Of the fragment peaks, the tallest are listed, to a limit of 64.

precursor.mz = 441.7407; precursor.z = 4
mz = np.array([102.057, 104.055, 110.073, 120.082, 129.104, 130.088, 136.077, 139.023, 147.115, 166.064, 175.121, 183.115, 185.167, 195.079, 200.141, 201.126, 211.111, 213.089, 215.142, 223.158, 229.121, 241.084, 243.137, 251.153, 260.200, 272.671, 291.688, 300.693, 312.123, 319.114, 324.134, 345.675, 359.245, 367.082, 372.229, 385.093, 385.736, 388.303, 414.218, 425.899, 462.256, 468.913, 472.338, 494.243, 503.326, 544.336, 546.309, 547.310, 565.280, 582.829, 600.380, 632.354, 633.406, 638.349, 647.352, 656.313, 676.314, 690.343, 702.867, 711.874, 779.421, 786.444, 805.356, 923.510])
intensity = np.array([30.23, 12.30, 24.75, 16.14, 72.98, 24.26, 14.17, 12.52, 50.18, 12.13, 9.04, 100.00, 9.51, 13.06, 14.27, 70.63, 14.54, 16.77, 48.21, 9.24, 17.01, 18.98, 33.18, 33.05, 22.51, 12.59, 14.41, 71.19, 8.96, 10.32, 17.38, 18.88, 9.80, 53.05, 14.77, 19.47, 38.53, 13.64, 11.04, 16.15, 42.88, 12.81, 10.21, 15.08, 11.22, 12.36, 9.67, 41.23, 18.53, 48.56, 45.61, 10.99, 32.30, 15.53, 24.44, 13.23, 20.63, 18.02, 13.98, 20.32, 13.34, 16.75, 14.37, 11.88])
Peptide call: EVLEEAGIHADPDKLK (confidence 0.99)
Calculated mass: 1762.9101 Da
Share of listed intensity explained: 57%
Bonds covered: 11 of 15
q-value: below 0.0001
Labelled peaks: 147.115: y1; 260.200: y2; 503.326: y4; 600.380: y5; 300.693: y5 2+; 786.444: y7; 923.510: y8; 462.256: y8 2+; 547.310: y10 2+; 582.829: y11 2+; 647.352: y12 2+; 711.874: y13 2+; 229.121: b2; 129.104: y1-H2O; 130.088: y1-NH3; 291.688: y5-H2O 2+; 638.349: y12-H2O 2+; 702.867: y13-H2O 2+; 211.111: b2-H2O; 102.057: a1; 201.126: a2; 213.089: int DP; 215.142: int LE-CO; 223.158: int IH-CO; 243.137: int LE; 251.153: int IH; 324.134: int HAD; 110.073: Imm-H

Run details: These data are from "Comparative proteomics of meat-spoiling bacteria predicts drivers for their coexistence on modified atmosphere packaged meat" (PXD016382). Recorded for this sample: material: bacterial cells; medium: meat simulation medium; time: exponential growth phase. Enzyme used for proteolysis: trypsin. Peptides were fragmented with HCD and the spectra were recorded on Q Exactive HF-X.